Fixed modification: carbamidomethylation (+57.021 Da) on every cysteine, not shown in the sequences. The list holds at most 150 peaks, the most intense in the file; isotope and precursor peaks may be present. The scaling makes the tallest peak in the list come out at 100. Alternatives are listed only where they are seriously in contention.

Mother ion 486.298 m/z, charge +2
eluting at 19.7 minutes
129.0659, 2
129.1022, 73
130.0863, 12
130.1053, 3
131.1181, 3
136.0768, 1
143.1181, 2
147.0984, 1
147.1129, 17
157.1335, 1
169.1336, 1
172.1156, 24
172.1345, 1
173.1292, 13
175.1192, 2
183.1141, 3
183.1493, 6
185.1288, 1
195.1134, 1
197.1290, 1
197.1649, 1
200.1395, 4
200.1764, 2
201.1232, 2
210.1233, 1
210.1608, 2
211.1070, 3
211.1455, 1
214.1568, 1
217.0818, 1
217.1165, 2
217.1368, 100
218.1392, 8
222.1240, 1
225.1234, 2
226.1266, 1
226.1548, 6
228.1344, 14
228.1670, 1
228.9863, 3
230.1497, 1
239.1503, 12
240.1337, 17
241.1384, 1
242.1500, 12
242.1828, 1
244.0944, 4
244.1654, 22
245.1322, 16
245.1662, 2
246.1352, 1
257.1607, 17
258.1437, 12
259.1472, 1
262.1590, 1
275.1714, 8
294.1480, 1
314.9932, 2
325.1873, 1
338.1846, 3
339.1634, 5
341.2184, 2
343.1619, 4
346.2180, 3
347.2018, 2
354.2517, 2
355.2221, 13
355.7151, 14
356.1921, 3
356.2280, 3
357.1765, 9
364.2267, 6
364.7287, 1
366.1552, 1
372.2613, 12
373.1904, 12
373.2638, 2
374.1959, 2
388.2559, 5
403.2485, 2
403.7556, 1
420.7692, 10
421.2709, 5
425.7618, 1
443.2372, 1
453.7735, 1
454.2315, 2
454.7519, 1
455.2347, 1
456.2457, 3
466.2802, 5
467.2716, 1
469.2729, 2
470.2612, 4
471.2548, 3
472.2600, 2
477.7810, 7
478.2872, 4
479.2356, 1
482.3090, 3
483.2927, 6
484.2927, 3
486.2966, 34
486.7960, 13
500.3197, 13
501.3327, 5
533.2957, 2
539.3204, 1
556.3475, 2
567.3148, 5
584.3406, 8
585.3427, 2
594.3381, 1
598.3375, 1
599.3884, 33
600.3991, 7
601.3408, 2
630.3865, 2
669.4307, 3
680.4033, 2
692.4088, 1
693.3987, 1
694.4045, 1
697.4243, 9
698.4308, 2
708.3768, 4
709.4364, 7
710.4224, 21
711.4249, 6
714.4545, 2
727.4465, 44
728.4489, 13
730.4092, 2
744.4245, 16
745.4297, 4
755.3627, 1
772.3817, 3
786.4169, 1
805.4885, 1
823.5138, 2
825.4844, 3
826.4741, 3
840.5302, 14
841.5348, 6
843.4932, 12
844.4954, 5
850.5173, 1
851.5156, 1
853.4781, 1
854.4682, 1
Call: KVNELIQK
Est. probability: 99%
Modified residues: none | Theoretical neutral mass: 970.5811 Da | Matched intensity: 31% | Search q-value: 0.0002 | Neutral mass: 970.581 Da | Order taken from the database: none
Annotation: 129.1022 (y1-H2O); 130.0863 (y1-NH3); 130.1053 (y1-H2O isotope); 147.1129 (y1); 200.1764 (a2); 210.1608 (b2-H2O); 211.1455 (b2-NH3); 257.1607 (y2-H2O); 258.1437 (y2-NH3); 259.1472 (y2-NH3 isotope); 275.1714 (y2); 325.1873 (b3-NH3); 388.2559 (y3); 454.2315 (b4-NH3); 455.2347 (b4-NH3 isotope); 471.2548 (b4); 477.7810 (prec-NH3^2+); 478.2872 (prec-NH3^2+ isotope); 486.2966 (prec^2+); 486.7960 (prec^2+ isotope); 556.3475 (a5); 567.3148 (b5-NH3); 584.3406 (b5); 585.3427 (b5 isotope); 630.3865 (y5); 669.4307 (a6); 680.4033 (b6-NH3); 697.4243 (b6); 698.4308 (b6 isotope); 744.4245 (y6); 745.4297 (y6 isotope); 825.4844 (b7); 826.4741 (y7-NH3); 843.4932 (y7); 844.4954 (y7 isotope)
Probably co-isolated: MLQVQKPK/2 at m/z 486.29, with 244.1654 (y2); 245.1322 (b2); 372.2613 (y3); 373.1904 (b3); 472.2600 (b4); 500.3197 (y4); 599.3884 (y5); 727.4465 (y6); 840.5302 (y7)

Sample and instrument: Recorded for this sample: organism: Metallosphaera javensis and Candidatus Micrarchaeota ARM-1; material: whole cells; treatment: co-culture with symbiont ARM-1. Proteins were proteolysed with trypsin. Fragmentation was carried out by HCD, with Orbitrap Exploris 480 as the instrument.